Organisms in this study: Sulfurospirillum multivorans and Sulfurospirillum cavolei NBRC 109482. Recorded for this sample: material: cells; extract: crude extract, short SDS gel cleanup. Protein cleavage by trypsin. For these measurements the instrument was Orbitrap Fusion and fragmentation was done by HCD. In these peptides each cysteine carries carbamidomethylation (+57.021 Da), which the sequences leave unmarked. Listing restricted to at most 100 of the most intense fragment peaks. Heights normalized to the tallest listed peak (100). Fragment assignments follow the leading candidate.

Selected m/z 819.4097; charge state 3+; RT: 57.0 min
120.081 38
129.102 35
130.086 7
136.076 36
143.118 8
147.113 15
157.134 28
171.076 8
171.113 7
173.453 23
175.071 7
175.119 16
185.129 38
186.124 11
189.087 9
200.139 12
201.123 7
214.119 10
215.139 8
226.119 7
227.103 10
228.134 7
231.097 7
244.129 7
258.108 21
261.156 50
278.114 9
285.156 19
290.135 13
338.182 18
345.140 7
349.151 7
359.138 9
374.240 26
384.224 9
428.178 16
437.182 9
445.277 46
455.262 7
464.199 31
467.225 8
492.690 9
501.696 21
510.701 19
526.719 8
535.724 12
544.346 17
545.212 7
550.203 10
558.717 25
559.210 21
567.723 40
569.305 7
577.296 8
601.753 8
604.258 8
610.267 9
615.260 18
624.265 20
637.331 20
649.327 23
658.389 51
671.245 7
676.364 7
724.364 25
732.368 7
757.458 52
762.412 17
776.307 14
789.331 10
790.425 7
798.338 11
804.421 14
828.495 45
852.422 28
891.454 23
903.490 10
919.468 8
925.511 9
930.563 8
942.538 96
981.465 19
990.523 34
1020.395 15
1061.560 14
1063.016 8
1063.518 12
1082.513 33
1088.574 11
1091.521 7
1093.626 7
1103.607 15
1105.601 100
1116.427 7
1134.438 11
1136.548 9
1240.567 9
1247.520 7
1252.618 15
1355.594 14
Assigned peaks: y1 (175.119) | y2 (338.182) | y3 (467.225) | y5 (637.331) | y6 (724.364) | y7 (852.422) | y8 (981.465) | y9 (1082.513) | y11 (1252.618) | y19++ (1063.016) | y20++ (1136.548) | b2 (185.129) | b6 (577.296) | b10 (1091.521) | a2 (157.134) | a10 (1063.518) | internal EQS (345.140) | internal TGKP (384.224) | F immonium (120.081) | Y immonium (136.076)
Peptide: LAFSTGKPCEIGLTEQSGLEYR [99%]
Modified residues: only the fixed ones; Chemical formula: C107H170N28O36S; Monoisotopic mass: 2455.2053 Da; Matched intensity: 22%; Source protein: D-lactate dehydrogenase (cytochrome) (SMUL_0787, A0AA86DYV9); Protein positions: 909-930; Taxon: Sulfurospirillum multivorans; Neutral mass: 2455.207 Da; Order not shown by the fragments: L1-A2, S4-G6, K7-E10, G12-L13, G18-L19